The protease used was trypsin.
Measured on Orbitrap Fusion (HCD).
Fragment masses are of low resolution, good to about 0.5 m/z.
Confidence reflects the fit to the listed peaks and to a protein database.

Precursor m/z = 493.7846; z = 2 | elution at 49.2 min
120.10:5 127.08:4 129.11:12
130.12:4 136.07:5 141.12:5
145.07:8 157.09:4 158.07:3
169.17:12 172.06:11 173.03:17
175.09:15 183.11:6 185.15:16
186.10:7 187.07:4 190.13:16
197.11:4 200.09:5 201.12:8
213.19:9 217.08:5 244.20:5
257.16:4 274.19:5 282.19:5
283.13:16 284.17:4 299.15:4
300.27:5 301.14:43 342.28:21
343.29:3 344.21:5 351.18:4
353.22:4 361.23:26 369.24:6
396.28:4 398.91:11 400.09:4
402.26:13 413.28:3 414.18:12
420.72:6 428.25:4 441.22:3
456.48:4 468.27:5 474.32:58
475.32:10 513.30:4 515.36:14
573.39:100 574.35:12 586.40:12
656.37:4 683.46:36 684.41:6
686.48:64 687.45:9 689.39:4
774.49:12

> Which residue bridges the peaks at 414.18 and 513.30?
The gap equals 99.12 and corresponds to valine (V), which has a residue mass of 99.07.

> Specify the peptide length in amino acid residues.
It has 9 residues.

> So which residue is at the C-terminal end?
Arginine, written R.

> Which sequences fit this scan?
DGQIVLSVR
Probability correct: 99%

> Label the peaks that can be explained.
175.09  y1
274.19  y2
361.23  y3
474.32  y4
573.39  y5
686.48  y6
173.03  b2
301.14  b3
414.18  b4
513.30  b5
157.09  y1-H2O
257.16  y2-NH3
398.91  y7-H2O^2
283.13  b3-H2O
396.28  b4-H2O
145.07  a2
475.32  y4 M+1
574.35  y5 M+1
687.45  y6 M+1

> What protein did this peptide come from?
histidine kinase (SB4_00170, A0A147J3L1, Sphingomonas sanguinis), residues 327 to 335.